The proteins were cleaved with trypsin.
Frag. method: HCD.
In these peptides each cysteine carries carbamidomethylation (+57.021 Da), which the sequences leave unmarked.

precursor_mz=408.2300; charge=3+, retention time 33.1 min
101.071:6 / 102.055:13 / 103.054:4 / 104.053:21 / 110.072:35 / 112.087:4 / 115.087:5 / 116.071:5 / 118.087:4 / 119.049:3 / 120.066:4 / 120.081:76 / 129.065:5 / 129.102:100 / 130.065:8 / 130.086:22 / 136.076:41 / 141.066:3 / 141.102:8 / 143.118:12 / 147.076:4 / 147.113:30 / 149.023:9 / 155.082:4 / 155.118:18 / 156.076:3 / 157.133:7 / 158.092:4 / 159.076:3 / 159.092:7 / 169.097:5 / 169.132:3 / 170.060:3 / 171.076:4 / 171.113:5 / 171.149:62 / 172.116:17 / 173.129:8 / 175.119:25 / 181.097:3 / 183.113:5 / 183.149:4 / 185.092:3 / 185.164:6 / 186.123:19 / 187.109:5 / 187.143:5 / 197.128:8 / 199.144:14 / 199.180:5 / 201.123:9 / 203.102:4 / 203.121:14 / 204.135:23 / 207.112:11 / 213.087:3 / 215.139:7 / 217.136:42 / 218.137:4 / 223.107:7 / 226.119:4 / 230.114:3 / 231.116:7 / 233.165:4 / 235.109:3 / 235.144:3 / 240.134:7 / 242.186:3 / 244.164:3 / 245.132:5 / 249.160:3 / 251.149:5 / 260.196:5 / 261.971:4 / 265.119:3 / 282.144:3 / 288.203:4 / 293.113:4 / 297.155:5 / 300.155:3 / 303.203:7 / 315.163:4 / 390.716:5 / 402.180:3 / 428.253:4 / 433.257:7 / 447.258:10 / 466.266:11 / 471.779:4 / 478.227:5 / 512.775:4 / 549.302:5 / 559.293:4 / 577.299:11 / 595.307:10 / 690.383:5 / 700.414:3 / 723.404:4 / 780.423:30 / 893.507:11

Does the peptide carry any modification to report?
No, none.

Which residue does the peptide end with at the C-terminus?
K (lysine).

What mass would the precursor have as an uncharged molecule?
The neutral mass is 1221.668 Da, from (m/z − 1.00728) × 3.

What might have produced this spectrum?
VVMLGKEYVGK (confidence 90%)

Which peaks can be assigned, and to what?
immonium E (102.055), immonium M (104.053), y1-18 (129.102), y1-17 (130.086), immonium Y (136.076), y1 (147.113), a2 (171.149), y2-18 (186.123), y2-17 (187.109), b2 (199.144), y2 (204.135), int(GKE-18) (297.155), y3 (303.203), int(GKE) (315.163), y7^2 (390.716), y8^2 (447.258), y4 (466.266), int(GKEY) (478.227), y9^2 (512.775), y5-18 (577.299), y5 (595.307), y6 (723.404), y7 (780.423), y8 (893.507)

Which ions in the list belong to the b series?
b2.

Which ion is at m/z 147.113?
That's y1 at m/z 147.113, in other words the last residue (K), charge 1+.

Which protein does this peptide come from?
Ras-related protein Rab-24 (RAB24, Q969Q5), residues 10 to 20.

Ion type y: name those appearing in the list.
y1, y2, y3, y4, y5, y6, y7, y8 and y9.